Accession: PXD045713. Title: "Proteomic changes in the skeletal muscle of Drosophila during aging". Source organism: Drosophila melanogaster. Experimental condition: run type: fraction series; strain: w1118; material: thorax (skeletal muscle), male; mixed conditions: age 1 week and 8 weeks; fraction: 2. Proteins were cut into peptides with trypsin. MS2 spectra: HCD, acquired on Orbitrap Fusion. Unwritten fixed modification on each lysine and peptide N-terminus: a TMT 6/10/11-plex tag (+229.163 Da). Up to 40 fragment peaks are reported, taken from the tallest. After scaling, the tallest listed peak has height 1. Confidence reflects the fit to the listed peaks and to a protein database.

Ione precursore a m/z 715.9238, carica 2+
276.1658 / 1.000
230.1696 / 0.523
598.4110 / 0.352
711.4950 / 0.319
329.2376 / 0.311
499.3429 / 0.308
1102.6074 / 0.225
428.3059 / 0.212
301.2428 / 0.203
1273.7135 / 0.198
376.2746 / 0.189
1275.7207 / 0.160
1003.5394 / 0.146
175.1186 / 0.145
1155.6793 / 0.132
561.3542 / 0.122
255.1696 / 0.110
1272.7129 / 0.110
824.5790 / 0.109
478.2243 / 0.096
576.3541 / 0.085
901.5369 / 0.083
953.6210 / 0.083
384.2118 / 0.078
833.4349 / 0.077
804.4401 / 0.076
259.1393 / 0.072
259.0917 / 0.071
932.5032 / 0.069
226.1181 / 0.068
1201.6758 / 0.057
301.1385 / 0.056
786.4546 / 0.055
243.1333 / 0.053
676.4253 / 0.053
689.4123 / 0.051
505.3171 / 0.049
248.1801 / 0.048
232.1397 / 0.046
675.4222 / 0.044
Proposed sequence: VVAVLLESDTR, probability 99%
PTMs: only the fixed ones
Elemental formula: C60[13C]4H112N15[15N]O20
Calculated mass: 1429.8343 Da
Mass error: -0.9 ppm
Explained intensity: 71%
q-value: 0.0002
Precursor neutral mass: 1429.833 Da
Residues whose order the peaks leave open: S8-D9
Peak annotations:
276.1658 / 1.000 = y2
230.1696 / 0.523 = intact tag
598.4110 / 0.352 = b4
711.4950 / 0.319 = b5
329.2376 / 0.311 = b1
499.3429 / 0.308 = b3
1102.6074 / 0.225 = y10
428.3059 / 0.212 = b2
301.2428 / 0.203 = a1
1273.7135 / 0.198 = ?
376.2746 / 0.189 = ?
1275.7207 / 0.160 = ?
1003.5394 / 0.146 = y9
175.1186 / 0.145 = y1
1155.6793 / 0.132 = b9
561.3542 / 0.122 = ?
255.1696 / 0.110 = ?
1272.7129 / 0.110 = ?
824.5790 / 0.109 = b6
478.2243 / 0.096 = y4
576.3541 / 0.085 = ?
901.5369 / 0.083 = ?
953.6210 / 0.083 = b7
384.2118 / 0.078 = ?
833.4349 / 0.077 = y7
804.4401 / 0.076 = ?
259.1393 / 0.072 = y2-NH3
259.0917 / 0.071 = ?
932.5032 / 0.069 = y8
226.1181 / 0.068 = ?
1201.6758 / 0.057 = ?
301.1385 / 0.056 = ?
786.4546 / 0.055 = ?
243.1333 / 0.053 = internal LE
676.4253 / 0.053 = ?
689.4123 / 0.051 = ?
505.3171 / 0.049 = ?
248.1801 / 0.048 = ?
232.1397 / 0.046 = ?
675.4222 / 0.044 = ?